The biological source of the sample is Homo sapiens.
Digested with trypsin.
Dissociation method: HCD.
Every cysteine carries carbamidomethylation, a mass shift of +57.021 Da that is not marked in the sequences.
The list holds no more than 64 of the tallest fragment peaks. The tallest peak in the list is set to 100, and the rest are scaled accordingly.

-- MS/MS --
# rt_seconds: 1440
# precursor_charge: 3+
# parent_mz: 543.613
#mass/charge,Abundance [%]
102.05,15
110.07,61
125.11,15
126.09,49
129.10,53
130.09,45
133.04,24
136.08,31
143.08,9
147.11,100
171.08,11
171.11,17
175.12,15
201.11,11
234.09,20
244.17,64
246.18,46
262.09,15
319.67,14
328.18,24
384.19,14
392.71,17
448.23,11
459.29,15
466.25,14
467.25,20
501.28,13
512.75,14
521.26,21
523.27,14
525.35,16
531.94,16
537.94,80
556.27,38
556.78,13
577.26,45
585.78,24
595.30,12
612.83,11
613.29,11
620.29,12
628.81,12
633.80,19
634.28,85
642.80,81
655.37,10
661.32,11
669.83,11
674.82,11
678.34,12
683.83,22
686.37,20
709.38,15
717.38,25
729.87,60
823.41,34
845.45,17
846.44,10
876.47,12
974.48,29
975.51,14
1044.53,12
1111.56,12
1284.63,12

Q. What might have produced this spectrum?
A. [Acetyl]-KSFLHEQEENVVK (confidence 99%)

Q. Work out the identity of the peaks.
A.
mz,ion
147.11,y1
634.28,b10-NH3²⁺
642.80,b10²⁺
537.94,prec-NH3³⁺
110.07,imm(H)
729.87,y12²⁺
129.10,y1-H2O
246.18,y2
577.26,b9-NH3²⁺
130.09,y1-NH3
556.27,y9²⁺
974.48,y8
717.38,y6
585.78,b9²⁺
328.18,b5²⁺
683.83,b11-NH3²⁺
521.26,b8²⁺
633.80,b10-H2O²⁺
171.11,b1
845.45,y7
392.71,b6²⁺
102.05,imm(E)
459.29,y4
384.19,b6-NH3²⁺
319.67,b5-NH3²⁺
501.28,b4-NH3
448.23,b7-NH3²⁺
612.83,y10²⁺
655.37,b5